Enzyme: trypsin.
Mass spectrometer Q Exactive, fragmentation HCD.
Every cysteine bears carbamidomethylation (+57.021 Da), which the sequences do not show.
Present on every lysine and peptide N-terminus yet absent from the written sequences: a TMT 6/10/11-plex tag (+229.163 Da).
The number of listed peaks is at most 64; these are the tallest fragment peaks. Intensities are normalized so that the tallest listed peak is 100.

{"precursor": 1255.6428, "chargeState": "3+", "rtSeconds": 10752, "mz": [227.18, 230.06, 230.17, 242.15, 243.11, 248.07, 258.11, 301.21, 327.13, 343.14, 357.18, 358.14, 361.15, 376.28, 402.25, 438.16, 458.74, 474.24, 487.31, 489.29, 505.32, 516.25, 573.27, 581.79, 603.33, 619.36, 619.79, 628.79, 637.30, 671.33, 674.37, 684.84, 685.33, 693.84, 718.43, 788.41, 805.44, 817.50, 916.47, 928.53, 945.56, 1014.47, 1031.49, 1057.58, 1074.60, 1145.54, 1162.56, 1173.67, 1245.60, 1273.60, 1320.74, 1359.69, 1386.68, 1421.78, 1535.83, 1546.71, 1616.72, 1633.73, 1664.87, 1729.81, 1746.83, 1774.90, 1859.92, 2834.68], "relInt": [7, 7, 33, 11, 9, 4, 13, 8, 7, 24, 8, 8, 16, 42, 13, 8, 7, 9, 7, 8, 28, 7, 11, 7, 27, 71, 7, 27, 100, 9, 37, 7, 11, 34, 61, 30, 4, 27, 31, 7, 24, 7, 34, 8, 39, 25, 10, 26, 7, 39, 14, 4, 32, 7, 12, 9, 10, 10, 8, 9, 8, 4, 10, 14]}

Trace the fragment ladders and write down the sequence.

The precursor at m/z 1255.6428 with charge 3+ has a neutral mass of 3763.907 Da.

We read the y series from the C-terminus, starting from water plus a proton (19.018):
y1 376.28: +357.26 = K(+229.16)
y2 505.32: +129.04 = E
y3 619.36: +114.04 = N
y4 718.43: +99.07 = V
y5 817.50: +99.07 = V
y6 945.56: +128.06 = Q
y7 1074.60: +129.04 = E
y8 1173.67: +99.07 = V
y9 1320.74: +147.07 = F
y10 1421.78: +101.04 = T
y11 1535.83: +114.05 = N
y12 1664.87: +129.04 = E
Beyond the last y ion, up to the whole peptide (MH+): 2100.04 = residues not identified by this step

With a proton (1.007) as the starting point, the b ladder from the N-terminus reads:
b1 301.21: +300.20 = A with the terminal +229.16
b2 402.25: +101.04 = T
b3 489.29: +87.04 = S
b4 603.33: +114.04 = N
b5 674.37: +71.04 = A
b6 788.41: +114.04 = N
b7 916.47: +128.06 = Q
b8 1031.49: +115.02 = D
b9 1145.54: +114.05 = N
b10 1273.60: +128.06 = Q
b11 1386.68: +113.08 = L/I
b12 1546.71: +160.03 = C(+57.02)
b13 1633.73: +87.02 = S

From b 1633.73, y 1664.87 and the neutral mass: 467.32 = residues not identified by this step

The steps fix ATSNANQDNQLCS[467.32 Da]ENTFVEQVVNEK, where a mass stands for residues that they leave open. Read L as L or I.

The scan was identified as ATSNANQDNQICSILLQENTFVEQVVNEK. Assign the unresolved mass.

467.32 = ILLQ (calculated 467.311)
Peptide mass: 3763.909 Da (calculated).

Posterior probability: 0.99
Assignments: 227.18 [int(IL)], 230.06 [int(CS-H2O)], 230.17 [intact tag], 242.15 [int(QI)], 243.11 [int(NQ)], 248.07 [int(CS)], 258.11 [int(QE)], 301.21 [b(1)], 343.14 [int(ICS-H2O)], 357.18 [int(VEQ)], 358.14 [int(NQD)], 361.15 [int(ICS)], 376.28 [y(1)], 402.25 [b(2)], 474.24 [int(ICSI)], 487.31 [y(2)-H2O], 489.29 [b(3)], 505.32 [y(2)], 603.33 [b(4)], 619.36 [y(3)], 674.37 [b(5)], 718.43 [y(4)], 788.41 [b(6)], 817.50 [y(5)], 916.47 [b(7)], 928.53 [y(6)-NH3], 945.56 [y(6)], 1014.47 [b(8)-NH3], 1031.49 [b(8)], 1057.58 [y(7)-NH3], 1074.60 [y(7)], 1145.54 [b(9)], 1173.67 [y(8)], 1245.60 [a(10)], 1273.60 [b(10)], 1320.74 [y(9)], 1386.68 [b(11)], 1421.78 [y(10)], 1535.83 [y(11)], 1546.71 [b(12)], 1616.72 [b(13)-NH3], 1633.73 [b(13)], 1664.87 [y(12)], 1729.81 [b(14)-NH3], 1746.83 [b(14)], 1859.92 [b(15)]